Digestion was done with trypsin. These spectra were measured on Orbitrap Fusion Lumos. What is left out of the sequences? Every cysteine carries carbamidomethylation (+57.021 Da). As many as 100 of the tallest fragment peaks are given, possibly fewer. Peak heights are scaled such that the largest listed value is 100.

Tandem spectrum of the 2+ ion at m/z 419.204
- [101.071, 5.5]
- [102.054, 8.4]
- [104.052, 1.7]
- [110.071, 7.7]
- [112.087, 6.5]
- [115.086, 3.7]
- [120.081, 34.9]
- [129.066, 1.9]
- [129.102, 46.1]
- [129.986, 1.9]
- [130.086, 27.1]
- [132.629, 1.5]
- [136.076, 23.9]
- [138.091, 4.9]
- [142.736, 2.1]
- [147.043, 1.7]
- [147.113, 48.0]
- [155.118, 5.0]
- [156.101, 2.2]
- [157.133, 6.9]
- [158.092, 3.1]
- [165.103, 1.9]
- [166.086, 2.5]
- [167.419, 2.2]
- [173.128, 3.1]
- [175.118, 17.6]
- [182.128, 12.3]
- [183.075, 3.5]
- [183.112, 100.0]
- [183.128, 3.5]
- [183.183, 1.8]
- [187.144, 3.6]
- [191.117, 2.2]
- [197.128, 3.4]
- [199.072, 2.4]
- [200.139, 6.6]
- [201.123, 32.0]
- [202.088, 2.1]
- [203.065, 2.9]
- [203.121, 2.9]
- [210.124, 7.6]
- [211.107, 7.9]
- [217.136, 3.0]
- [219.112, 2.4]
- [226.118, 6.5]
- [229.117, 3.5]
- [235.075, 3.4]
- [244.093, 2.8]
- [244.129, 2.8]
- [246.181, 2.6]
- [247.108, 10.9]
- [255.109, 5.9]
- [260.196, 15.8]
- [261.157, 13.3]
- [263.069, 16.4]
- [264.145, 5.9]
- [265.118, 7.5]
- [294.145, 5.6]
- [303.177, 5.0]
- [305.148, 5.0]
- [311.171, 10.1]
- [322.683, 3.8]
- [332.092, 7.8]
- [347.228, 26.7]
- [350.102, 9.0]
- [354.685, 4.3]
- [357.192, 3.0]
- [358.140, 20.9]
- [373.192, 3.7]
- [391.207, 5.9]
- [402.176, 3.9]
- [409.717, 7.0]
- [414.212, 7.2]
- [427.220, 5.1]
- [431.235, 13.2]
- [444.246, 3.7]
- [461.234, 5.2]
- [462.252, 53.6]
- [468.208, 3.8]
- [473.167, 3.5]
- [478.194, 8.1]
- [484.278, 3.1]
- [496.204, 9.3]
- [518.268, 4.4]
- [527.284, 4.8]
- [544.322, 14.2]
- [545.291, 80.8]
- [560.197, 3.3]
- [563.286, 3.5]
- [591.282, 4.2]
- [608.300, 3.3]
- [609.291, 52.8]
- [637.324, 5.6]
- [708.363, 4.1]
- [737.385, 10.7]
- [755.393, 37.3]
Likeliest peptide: EVM[Oxidation]DSLK
Confidence in the match: confident, 99%
Other possibilities: -
PTMs: oxidation on M3 | Molecular formula: C34H60N8O14S | Theoretical neutral mass: 836.3950 Da | Explained intensity: 46% | Observed mass: 836.393 Da | Order taken from the database: none
Ion assignments:
m/z 102.054: a1
m/z 104.052: immonium M
m/z 129.102: y1-H2O
m/z 130.086: y1-NH3
m/z 147.113: y1
m/z 201.123: a2
m/z 211.107: b2-H2O
m/z 229.117: b2
m/z 260.196: y2
m/z 305.148: y5 2+
m/z 322.683: y6-CH4SO 2+
m/z 332.092: int(M[Oxidation]DS-H2O)
m/z 347.228: y3
m/z 350.102: int(M[Oxidation]DS)
m/z 354.685: y6 2+
m/z 358.140: b3-H2O
m/z 444.246: y4-H2O
m/z 462.252: y4
m/z 473.167: b4-H2O
m/z 545.291: y5-CH4SO
m/z 560.197: b5-H2O
m/z 591.282: y5-H2O
m/z 609.291: y5
m/z 708.363: y6